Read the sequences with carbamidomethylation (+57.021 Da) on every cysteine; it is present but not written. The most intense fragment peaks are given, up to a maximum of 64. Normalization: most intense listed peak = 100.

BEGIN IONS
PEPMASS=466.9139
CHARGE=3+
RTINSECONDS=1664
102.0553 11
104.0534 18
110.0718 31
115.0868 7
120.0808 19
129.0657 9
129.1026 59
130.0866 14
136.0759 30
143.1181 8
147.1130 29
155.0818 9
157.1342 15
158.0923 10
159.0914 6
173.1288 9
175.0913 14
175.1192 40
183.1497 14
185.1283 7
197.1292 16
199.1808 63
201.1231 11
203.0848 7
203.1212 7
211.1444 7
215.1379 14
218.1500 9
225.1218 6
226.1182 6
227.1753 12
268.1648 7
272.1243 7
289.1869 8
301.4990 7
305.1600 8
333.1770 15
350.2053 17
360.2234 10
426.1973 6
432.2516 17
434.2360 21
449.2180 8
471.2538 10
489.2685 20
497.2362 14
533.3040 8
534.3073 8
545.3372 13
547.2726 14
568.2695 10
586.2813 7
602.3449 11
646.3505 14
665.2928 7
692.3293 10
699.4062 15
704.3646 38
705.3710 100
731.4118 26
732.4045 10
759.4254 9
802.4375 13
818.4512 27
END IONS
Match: EDKAAANPLEAAAK
Posterior probability: 99%
Could also be: none close
Error: +3.4 ppm; Protein match: Succinate--CoA ligase [ADP-forming] subunit beta (sucC, A0ABY6IA98); Protein positions: 226-239; Specificity: one end was not made by the enzyme; Stretches of unproven order: E1-A6
Matched peaks:
y1-18	129.1026
y1	147.1130
y9-17^2	434.2360
y5	489.2685
y7^2	350.2053
y7	699.4062
b5-18	497.2362
y1-17	130.0866
a1	102.0553
y6	602.3449
y2-17	201.1231
y4	360.2234
y5-18	471.2538
b6-18	568.2695
y2	218.1500
y3	289.1869
internal EAA	272.1243
b6	586.2813
b4-18	426.1973

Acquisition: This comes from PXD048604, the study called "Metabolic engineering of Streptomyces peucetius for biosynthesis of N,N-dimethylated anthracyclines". The biological source of the sample is Streptomyces peucetius subsp. caesius. Protease used: trypsin. Peptides were fragmented with HCD and the spectra were recorded on Q Exactive HF.